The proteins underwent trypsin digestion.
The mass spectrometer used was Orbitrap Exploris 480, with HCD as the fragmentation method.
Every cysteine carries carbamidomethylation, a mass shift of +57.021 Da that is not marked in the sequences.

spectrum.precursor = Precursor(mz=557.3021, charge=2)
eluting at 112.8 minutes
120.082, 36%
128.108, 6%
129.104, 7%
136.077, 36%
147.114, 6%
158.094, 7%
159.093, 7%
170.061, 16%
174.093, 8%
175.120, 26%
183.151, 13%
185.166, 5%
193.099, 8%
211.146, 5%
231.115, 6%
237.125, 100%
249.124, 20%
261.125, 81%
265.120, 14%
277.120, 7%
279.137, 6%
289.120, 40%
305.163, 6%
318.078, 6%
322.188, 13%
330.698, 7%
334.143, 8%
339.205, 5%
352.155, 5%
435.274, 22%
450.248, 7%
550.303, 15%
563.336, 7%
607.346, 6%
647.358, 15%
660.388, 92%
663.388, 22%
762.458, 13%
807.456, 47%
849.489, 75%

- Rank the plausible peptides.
  TYSVLDLFR (confidence 0.99)

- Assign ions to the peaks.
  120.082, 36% [imm. F]
128.108, 6% [?]
129.104, 7% [?]
136.077, 36% [imm. Y]
147.114, 6% [?]
158.094, 7% [y1-NH3]
159.093, 7% [?]
170.061, 16% [?]
174.093, 8% [?]
175.120, 26% [y1]
183.151, 13% [?]
185.166, 5% [?]
193.099, 8% [?]
211.146, 5% [?]
231.115, 6% [?]
237.125, 100% [a2]
249.124, 20% [?]
261.125, 81% [?]
265.120, 14% [b2]
277.120, 7% [?]
279.137, 6% [?]
289.120, 40% [?]
305.163, 6% [y2-NH3]
318.078, 6% [?]
322.188, 13% [y2]
330.698, 7% [?]
334.143, 8% [b3-H2O]
339.205, 5% [?]
352.155, 5% [b3]
435.274, 22% [y3]
450.248, 7% [?]
550.303, 15% [y4]
563.336, 7% [?]
607.346, 6% [?]
647.358, 15% [?]
660.388, 92% [?]
663.388, 22% [y5]
762.458, 13% [y6]
807.456, 47% [?]
849.489, 75% [y7]

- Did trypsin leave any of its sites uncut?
  Count: 0.

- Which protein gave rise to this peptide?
  Major facilitator superfamily (MFS) profile domain-containing protein (A0A8R2AQX8), residues 395 to 403.

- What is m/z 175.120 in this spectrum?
  The signal at m/z 175.120 corresponds to y1, namely the last residue (R), charge 1+.

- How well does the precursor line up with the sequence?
  m/z calculated: 557.3006. Resulting error: +2.7 ppm.